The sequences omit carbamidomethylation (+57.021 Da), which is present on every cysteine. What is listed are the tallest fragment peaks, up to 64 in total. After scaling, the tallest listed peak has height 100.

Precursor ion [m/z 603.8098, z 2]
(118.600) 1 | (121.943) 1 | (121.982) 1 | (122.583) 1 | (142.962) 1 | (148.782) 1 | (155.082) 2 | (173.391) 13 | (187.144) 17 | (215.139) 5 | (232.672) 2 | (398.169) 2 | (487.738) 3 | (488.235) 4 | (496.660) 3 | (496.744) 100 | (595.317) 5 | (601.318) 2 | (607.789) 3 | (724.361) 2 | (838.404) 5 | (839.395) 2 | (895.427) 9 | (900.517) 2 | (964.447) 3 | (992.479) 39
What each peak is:
  595.317 y5
  724.361 y6 +E
  838.404 y7 +N
  895.427 y8 +G
  992.479 y9 +P
  496.744 y9²⁺
  215.139 b2 +TI
  487.738 y9-H2O²⁺
  187.144 a2
  155.082 int. PG
  398.169 int. PGNE
Peptide: TIPGNESAVYR
Reliability: 99%
Mods: none; Monoisotopic mass: 1205.6041 Da; Mass error: +0.8 ppm; Matched intensity: 82%; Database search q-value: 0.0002; Protein match: Ribonuclease J 1 (rnjA, A0A0D8FVU2); Organism: Ferrimicrobium acidiphilum; Neutral mass: 1205.605 Da; Termini: one end was not made by the enzyme; Order taken from the database: T1-I2, S7-R11

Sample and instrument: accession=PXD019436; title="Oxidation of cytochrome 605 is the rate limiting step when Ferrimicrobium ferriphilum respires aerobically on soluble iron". organism=Ferrimicrobium acidiphilum DSM 19497. Experimental condition: run type: fraction series; strain: DSM 19497; material: cells; fraction: basic reverse phase fraction 05. The proteins had been digested by trypsin. Which instrument and fragmentation? Orbitrap Fusion and HCD.